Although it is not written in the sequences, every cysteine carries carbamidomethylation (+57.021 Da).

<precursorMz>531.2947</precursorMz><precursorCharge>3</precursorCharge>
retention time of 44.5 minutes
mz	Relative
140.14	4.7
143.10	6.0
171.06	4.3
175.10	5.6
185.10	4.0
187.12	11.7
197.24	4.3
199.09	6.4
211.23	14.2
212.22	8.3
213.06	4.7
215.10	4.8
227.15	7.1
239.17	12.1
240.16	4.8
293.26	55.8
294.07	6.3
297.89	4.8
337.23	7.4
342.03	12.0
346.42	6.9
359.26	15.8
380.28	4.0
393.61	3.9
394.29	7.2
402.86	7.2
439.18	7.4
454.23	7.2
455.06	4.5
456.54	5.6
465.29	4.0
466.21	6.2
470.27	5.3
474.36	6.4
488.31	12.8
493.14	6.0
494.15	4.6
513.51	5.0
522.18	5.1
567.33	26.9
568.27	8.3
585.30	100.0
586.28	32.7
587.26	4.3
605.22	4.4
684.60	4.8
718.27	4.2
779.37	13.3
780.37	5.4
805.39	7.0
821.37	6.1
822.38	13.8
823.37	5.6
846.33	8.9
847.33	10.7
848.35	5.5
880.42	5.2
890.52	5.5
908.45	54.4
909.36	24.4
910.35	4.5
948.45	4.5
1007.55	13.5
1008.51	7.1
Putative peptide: KPEVLPDEVPEALR
Probability correct: 99%
Lower-ranked matches: n/a
Elemental formula: C71H118N18O23
Monoisotopic mass: 1590.8617 Da
Error: +0.3 ppm
Intensity explained: 55%
Protein match: Isoform 12 of Titin (TTN, Q8WZ42-12)
Protein positions: 12060-12073
Protein's organism: Homo sapiens
Order not fixed by the main ion series: K1-V4, P6-D7, A12-L13
Fragment annotation:
mz,ion
175.10,y1
293.26,y5(2+)
337.23,b3-H2O
359.26,y3
454.23,b4
470.27,y4-H2O
488.31,y4
567.33,b5
585.30,y5
586.28,y5 13C
779.37,b7
780.37,b7 13C
908.45,b8
909.36,b8 13C
1007.55,b9

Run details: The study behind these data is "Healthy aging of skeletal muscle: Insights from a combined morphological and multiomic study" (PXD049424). Source organism: Homo sapiens. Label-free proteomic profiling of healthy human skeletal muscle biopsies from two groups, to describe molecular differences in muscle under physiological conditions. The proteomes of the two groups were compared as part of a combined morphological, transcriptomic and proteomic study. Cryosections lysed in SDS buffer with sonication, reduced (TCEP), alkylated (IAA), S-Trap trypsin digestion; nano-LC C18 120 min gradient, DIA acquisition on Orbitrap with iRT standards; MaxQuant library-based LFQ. Sample details: material: skeletal muscle biopsy; clinical group: healthy (no neuromuscular disorder); extract: whole tissue protein lysate, tryptic digest. Digestion was done with trypsin. How were the spectra acquired? On Orbitrap Fusion Lumos, using HCD. Low-resolution MS/MS; allow 0.5 m/z on fragment masses.